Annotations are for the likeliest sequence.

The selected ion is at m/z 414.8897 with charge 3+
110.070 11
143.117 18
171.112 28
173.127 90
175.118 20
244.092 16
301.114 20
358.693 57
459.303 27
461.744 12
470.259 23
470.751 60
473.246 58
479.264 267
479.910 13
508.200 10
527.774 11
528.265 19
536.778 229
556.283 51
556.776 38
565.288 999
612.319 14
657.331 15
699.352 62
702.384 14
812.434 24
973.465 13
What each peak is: 143.117 = a2 | 171.112 = b2 | 175.118 = y1 | 244.092 = internal-DQ | 301.114 = internal-GDQ | 358.693 = y6 2+ | 470.259 = y8-H2O 2+ | 470.751 = y8-NH3 2+ | 473.246 = y4 | 479.264 = y8 2+ | 527.774 = y9-H2O 2+ | 528.265 = y9-NH3 2+ | 536.778 = y9 2+ | 556.283 = y10-H2O 2+ | 556.776 = y10-NH3 2+ | 565.288 = y10 2+ | 612.319 = y5-NH3 | 699.352 = y6-NH3 | 812.434 = y7-NH3
Match: LGDQLSRPNSR (prob. 0.99)
PTMs: none; Elemental formula: C50H87N19O18; Share of listed intensity explained: 91%

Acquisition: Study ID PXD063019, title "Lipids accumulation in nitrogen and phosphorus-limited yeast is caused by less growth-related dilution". Species in the dataset: Yarrowia lipolytica and Rhodotorula toruloides. Conditions of this sample: strain: IFO0880; material: cells; method: label-free data-dependent acquisition, Orbitrap Fusion Lumos. The proteins underwent trypsin digestion. The fragments were produced by HCD.